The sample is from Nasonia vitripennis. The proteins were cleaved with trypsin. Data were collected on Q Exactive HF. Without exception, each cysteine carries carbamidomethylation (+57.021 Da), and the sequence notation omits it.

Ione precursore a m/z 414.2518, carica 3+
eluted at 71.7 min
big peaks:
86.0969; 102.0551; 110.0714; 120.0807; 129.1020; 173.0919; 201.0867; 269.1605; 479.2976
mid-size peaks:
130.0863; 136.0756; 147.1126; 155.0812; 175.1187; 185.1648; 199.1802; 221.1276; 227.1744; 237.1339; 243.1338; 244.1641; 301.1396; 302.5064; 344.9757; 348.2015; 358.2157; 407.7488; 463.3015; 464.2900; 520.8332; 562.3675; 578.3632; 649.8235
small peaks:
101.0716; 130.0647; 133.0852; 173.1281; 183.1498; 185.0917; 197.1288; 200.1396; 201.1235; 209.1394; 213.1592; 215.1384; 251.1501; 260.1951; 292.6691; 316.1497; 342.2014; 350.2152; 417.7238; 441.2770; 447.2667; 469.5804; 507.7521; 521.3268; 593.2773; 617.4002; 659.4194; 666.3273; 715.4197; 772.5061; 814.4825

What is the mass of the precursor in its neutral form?
M = (m/z − 1.00728) × 3 = 1239.734 Da.

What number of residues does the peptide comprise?
The peptide has 11 residues.

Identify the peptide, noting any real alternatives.
AELLVHVPIHI, probability 99%

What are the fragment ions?
immonium L/I 86.10
immonium E 102.06
immonium H 110.07
a2 173.09
LV-CO internal 185.16
VP internal 197.13
LL-CO internal 199.18
b2 201.09
VH-CO internal 209.14
LV internal 213.16
EL-CO internal 215.14
LL internal 227.17
VH internal 237.13
EL internal 243.13
y2-H2O 251.15
y2 269.16
PIH internal 348.20
LVH internal 350.22
y6++ 358.22
y7++ 407.75
HVPI internal 447.27
LLVH internal 463.30
y8++ 464.29
y4 479.30
y9++ 520.83
y5 578.36
y6 715.42
y7 814.48

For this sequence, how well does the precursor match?
Error in ppm: -0.3 (calculated m/z 414.2519).

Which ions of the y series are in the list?
y2, y4, y5, y6, y7, y8 and y9.

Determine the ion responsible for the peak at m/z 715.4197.
The peak at m/z 715.4197 comes from y6, that is, the last 6 residues (HVPIHI), charge 1+.

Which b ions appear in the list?
b2.